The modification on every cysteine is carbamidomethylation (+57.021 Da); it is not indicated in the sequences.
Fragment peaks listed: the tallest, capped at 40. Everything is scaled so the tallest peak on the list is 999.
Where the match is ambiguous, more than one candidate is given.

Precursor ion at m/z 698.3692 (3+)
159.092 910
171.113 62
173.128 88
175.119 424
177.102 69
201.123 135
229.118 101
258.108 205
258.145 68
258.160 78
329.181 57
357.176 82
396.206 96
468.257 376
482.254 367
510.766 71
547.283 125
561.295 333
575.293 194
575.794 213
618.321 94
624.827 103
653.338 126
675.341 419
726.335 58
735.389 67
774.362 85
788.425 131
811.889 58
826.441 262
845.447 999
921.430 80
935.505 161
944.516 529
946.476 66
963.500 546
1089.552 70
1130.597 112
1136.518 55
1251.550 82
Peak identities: 175.119 = y1 +R; 547.283 = y5; 618.321 = y6 +A; 675.341 = y7 +G; 788.425 = y8 +L; 845.447 = y9 +G; 944.516 = y10 +V; 1130.597 = y11 +W; 229.118 = b2 +LD; 826.441 = b7; 963.500 = b8 +H; 482.254 = b8^2; 575.293 = b9^2 +W; 624.827 = b10^2 +V; 653.338 = b11^2 +G; 946.476 = b8-17; 201.123 = a2; 935.505 = a8; 171.113 = int. GL; 258.145 = int. GLS; 329.181 = int. AGLS; 159.092 = Imm-W; 575.794 = b9^2 M+1
Rank 1: LDLDRVNHWVGLGAGLSDR (secure)
Modified residues: none
Calculated monoisotopic mass: 2092.0814 Da
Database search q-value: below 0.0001
Precursor neutral mass: 2092.086 Da

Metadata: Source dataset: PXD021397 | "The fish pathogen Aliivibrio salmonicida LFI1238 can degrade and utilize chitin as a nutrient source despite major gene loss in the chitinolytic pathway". In terms of species, the sample is from Aliivibrio salmonicida LFI1238. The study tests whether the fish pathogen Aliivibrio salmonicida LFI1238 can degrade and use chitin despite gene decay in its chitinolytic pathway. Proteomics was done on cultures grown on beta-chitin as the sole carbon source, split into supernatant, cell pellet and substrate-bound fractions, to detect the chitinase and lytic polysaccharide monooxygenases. Cultures in minimal medium with 1% beta-chitin harvested at mid-exponential phase; supernatant, pellet and chitin-bound fractions; BugBuster lysis, TCA precipitation, short SDS-gel cleanup, in-gel trypsin digestion, C18 ZipTip; label-free LC-MS/MS on Q Exactive. Conditions of this sample: strain: LFI1238; medium: minimal medium with 1% beta-chitin as sole carbon source; time: mid-exponential phase. The protease here was trypsin. Setup: Q Exactive, HCD.